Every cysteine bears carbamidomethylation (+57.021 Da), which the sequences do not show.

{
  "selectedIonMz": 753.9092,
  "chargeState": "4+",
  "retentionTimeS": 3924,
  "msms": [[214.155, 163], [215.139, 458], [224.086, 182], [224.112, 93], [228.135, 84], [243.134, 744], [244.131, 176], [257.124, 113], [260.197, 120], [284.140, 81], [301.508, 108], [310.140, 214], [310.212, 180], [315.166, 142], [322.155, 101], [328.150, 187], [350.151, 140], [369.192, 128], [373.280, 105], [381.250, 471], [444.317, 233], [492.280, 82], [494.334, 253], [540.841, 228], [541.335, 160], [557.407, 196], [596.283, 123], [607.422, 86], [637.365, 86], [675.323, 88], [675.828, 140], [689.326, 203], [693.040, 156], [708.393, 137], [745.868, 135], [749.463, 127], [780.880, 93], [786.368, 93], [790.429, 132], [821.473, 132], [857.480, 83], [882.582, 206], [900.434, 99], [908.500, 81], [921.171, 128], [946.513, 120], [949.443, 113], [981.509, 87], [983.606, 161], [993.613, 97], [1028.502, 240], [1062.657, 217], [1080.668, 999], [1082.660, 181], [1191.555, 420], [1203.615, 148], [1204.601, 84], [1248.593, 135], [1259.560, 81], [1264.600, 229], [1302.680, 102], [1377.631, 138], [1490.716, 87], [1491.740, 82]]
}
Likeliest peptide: IEVDSERAQYWLSVGAQPTEPVLAILK
Estimated confidence: 0.99
Other candidates: -
Modifications: none
Calculated monoisotopic mass: 3011.5968 Da
Share of listed intensity explained: 66%
Cleavages seen: 13 of 26
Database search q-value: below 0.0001
Protein match: Small ribosomal subunit protein bS16 (rpsP, A0ABY6ICD4)
Position in protein: 49-75
Precursor neutral mass: 3011.608 Da
Annotated peaks: 215.139 is a(2), 228.135 is VGA internal, 243.134 is b(2), 244.131 is SVG internal, 257.124 is GAQ internal, 260.197 is y(2), 310.140 is PTE-H2O internal, 310.212 is PVL internal, 315.166 is SVGA internal, 322.155 is YW-CO internal, 328.150 is PTE internal, 350.151 is YW internal, 373.280 is y(3), 381.250 is PVLA internal, 444.317 is y(4), 494.334 is PVLAI internal, 540.841 is y(10)++, 557.407 is y(5), 596.283 is b(10)++, 607.422 is PVLAIL internal, 689.326 is b(11)++, 745.868 is b(12)++, 780.880 is b(13)-NH3++, 882.582 is y(8), 900.434 is b(8), 983.606 is y(9), 1028.502 is b(9), 1062.657 is y(10)-H2O, 1080.668 is y(10), 1191.555 is b(10), 1377.631 is b(11), 1490.716 is b(12)

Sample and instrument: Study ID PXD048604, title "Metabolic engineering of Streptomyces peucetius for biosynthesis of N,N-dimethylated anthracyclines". The sample was taken from Streptomyces peucetius subsp. caesius. The proteins were cleaved with trypsin. Precursors were fragmented using HCD; instrument: Q Exactive HF.